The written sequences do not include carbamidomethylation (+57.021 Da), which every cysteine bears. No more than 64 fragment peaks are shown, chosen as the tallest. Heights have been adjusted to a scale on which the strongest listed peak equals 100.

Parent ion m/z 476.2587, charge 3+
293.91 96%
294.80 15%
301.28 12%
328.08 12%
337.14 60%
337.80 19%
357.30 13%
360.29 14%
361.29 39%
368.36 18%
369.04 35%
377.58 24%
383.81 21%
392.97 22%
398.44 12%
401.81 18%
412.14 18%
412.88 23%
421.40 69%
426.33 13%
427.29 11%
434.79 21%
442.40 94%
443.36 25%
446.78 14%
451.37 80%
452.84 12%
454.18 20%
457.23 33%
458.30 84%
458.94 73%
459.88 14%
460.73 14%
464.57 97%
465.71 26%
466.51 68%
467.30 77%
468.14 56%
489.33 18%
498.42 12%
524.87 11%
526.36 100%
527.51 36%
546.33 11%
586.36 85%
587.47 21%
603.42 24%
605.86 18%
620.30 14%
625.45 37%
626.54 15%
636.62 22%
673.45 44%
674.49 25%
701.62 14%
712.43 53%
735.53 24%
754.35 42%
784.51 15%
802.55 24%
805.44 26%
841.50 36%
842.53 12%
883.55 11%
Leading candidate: KVQAVVESPQGER
Match probability: 0.99
Modifications: none
Calculated monoisotopic mass: 1425.7576 Da
Error: -2.3 ppm
Backbone bonds with an ion: 6 of 12
Measured neutral mass: 1425.754 Da
Assigned peaks:
m/z 526.36: b5
m/z 586.36: y5
m/z 451.37: y8^2
m/z 421.40: b8^2
m/z 337.14: y6^2
m/z 673.45: y6
m/z 361.29: y3
m/z 625.45: b6
m/z 841.50: b8
m/z 527.51: b5 iso1
m/z 674.49: y6 iso1
m/z 587.47: y5 iso1
m/z 489.33: y4
m/z 401.81: y7^2
m/z 626.54: b6 iso1
m/z 498.42: a5
m/z 842.53: b8 iso1

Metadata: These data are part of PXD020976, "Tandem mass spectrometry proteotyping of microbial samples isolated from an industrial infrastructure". The peptides come from proteins digested with trypsin. Instrument = LTQ Orbitrap. Fragments were measured at unit resolution, so match them within 0.5 m/z.